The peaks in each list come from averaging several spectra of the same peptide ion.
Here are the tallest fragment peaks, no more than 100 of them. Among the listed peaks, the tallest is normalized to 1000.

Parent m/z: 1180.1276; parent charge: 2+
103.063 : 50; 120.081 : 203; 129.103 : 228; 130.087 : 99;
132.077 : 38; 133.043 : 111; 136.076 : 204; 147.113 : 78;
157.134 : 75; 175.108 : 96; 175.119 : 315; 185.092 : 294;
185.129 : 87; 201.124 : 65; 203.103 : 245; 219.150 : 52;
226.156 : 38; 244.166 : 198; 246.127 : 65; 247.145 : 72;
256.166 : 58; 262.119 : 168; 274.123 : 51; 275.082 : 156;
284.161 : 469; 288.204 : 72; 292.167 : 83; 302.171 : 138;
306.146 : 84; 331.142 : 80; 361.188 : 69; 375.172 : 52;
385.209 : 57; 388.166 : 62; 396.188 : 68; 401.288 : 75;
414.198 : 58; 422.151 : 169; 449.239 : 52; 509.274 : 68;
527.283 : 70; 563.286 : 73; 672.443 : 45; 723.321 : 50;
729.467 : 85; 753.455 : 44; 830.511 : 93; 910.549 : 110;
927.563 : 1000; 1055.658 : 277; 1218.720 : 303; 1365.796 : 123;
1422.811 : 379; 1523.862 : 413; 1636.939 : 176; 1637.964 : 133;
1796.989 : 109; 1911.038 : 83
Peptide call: TTVFNC[+57.0215]LTGFYKPTGGTILLR
Probability: 99%
Lower-ranked matches: none in contention
Molecular formula: C108H171N27O30S; Calculated mass: 2358.2406 Da; Share of listed intensity explained: 85%; Cleavages seen: 17 of 20; Protein match: High-affinity branched-chain amino acid transport ATP-binding protein LivG (livG, P0A9S7); Protein positions: 45-65; Taxon: Escherichia coli; Residues the ladder does not order: G16-I18
Matched peaks: 120.081 immonium F; 133.043 immonium C(cam); 136.076 immonium Y; 175.108 a2; 175.119 y1; 185.092 b2-H2O; 201.124 internal TV; 203.103 b2; 219.150 internal VF-CO; 226.156 internal KP; 246.127 internal C[+57.0215]L-CO; 247.145 internal VF; 262.119 internal FN; 274.123 internal C[+57.0215]L; 275.082 internal NC[+57.0215]; 284.161 b3-H2O; 288.204 y2; 292.167 internal YK; 302.171 b3; 306.146 internal TGF; 361.188 internal VFN; 375.172 internal C[+57.0215]LT; 388.166 internal NC[+57.0215]L; 401.288 y3; 414.198 internal PTGGT; 422.151 internal FNC[+57.0215]; 449.239 b4; 527.283 internal PTGGTI; 563.286 b5; 672.443 y6; 723.321 b6; 729.467 y7; 830.511 y8; 910.549 y9-NH3; 927.563 y9; 1055.658 y10; 1218.720 y11; 1365.796 y12; 1422.811 y13; 1523.862 y14; 1636.939 y15; 1637.964 y15 isotope; 1796.989 y16; 1911.038 y17

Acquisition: Derived from Escherichia coli. Fragmentation was carried out by HCD.